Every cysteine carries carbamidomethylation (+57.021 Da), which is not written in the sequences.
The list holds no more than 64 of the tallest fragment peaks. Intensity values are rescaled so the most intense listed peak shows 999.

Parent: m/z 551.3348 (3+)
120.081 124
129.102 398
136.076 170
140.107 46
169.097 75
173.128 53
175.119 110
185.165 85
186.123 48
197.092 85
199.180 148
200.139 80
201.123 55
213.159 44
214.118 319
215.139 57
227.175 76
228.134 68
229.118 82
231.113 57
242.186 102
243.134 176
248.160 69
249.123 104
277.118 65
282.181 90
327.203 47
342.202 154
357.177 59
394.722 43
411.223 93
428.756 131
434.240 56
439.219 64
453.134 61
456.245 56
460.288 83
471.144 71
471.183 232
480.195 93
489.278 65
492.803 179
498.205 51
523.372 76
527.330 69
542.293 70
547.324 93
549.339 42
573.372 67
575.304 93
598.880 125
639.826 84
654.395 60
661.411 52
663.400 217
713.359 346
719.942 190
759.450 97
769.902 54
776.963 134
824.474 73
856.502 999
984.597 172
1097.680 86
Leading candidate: VNLEVIKPWITK(prop)R
Probability: 0.80
Competing matches: something unlisted (confidence 0.20)
Matched peaks:
120.081 124 unassigned
129.102 398 unassigned
136.076 170 unassigned
140.107 46 unassigned
169.097 75 unassigned
173.128 53 unassigned
175.119 110 y1
185.165 85 internal-VI-28
186.123 48 a2
197.092 85 b2-17
199.180 148 unassigned
200.139 80 internal-NL-28
201.123 55 internal-EV-28
213.159 44 internal-VI
214.118 319 b2
215.139 57 internal-IT
227.175 76 unassigned
228.134 68 internal-NL
229.118 82 internal-EV
231.113 57 unassigned
242.186 102 internal-IK
243.134 176 internal-LE
248.160 69 unassigned
249.123 104 unassigned
277.118 65 unassigned
282.181 90 unassigned
327.203 47 b3
342.202 154 internal-LEV
357.177 59 internal-NLE
394.722 43 unassigned
411.223 93 unassigned
428.756 131 y6(2+)
434.240 56 unassigned
439.219 64 b4-17
453.134 61 unassigned
456.245 56 b4
460.288 83 y3
471.144 71 unassigned
471.183 232 unassigned
480.195 93 unassigned
489.278 65 unassigned
492.803 179 y7(2+)
498.205 51 unassigned
523.372 76 unassigned
527.330 69 unassigned
542.293 70 unassigned
547.324 93 unassigned
549.339 42 y8(2+)
573.372 67 y4
575.304 93 unassigned
598.880 125 y9(2+)
639.826 84 unassigned
654.395 60 y10-18(2+)
661.411 52 unassigned
663.400 217 y10(2+)
713.359 346 unassigned
719.942 190 y11(2+)
759.450 97 y5
769.902 54 unassigned
776.963 134 y12(2+)
824.474 73 unassigned
856.502 999 y6
984.597 172 y7
1097.680 86 y8

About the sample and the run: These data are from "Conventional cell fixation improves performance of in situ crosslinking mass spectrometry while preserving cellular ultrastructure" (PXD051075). Species listed for the study: Escherichia coli and Homo sapiens. Sample details: strain: A549; material: cells; treatment: 4% formaldehyde fixation; dose: 1 mM labeling reagent; time: 30 min labeling; medium: Ham's F-12K with 10% FBS. The protein sample was treated with trypsin for digestion. MS instrument: Orbitrap Eclipse | fragmentation: HCD.